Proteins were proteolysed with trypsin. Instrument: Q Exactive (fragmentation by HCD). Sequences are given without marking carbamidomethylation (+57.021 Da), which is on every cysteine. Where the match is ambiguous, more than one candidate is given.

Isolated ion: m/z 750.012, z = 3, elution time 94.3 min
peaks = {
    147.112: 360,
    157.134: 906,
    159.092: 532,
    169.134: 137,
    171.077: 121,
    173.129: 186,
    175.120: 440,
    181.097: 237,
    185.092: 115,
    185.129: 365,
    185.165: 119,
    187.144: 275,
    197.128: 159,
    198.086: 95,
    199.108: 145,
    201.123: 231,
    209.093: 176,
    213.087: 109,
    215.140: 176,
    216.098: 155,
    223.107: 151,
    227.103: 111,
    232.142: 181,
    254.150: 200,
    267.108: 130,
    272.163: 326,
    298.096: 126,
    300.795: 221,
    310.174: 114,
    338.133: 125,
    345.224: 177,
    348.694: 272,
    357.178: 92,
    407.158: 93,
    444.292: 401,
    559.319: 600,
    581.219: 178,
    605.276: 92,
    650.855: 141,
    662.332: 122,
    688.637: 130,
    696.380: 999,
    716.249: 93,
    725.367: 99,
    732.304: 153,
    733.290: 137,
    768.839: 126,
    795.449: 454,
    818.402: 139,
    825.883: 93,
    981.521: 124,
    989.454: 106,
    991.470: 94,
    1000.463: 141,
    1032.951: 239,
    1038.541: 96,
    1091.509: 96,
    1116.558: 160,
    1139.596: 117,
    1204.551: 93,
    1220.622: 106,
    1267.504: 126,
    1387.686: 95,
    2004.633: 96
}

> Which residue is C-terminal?
That is arginine (R).

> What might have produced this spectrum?
AISYCHETM[Oxidation]TGWVHDVLGR
P(correct): 0.99

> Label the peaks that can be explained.
y1 +R 175.120, y2 +G 232.142, y3 +L 345.224, y4 +V 444.292, y5 +D 559.319, y6 +H 696.380, y6^2 348.694, y7 +V 795.449, y8 +W 981.521, y9 +G 1038.541, y10 +T 1139.596, y12 +TM[Oxidation] 1387.686, y17^3 688.637, b2 +AI 185.129, b3 +S 272.163, b6 +YCH 732.304, b11 1267.504, y14-H2O^2 818.402, b3-H2O 254.150, a2 157.134, int IS-CO 173.129, int IS 201.123, int HE 267.108, int CH 298.096, int TM[Oxidation]TG 407.158, imm W 159.092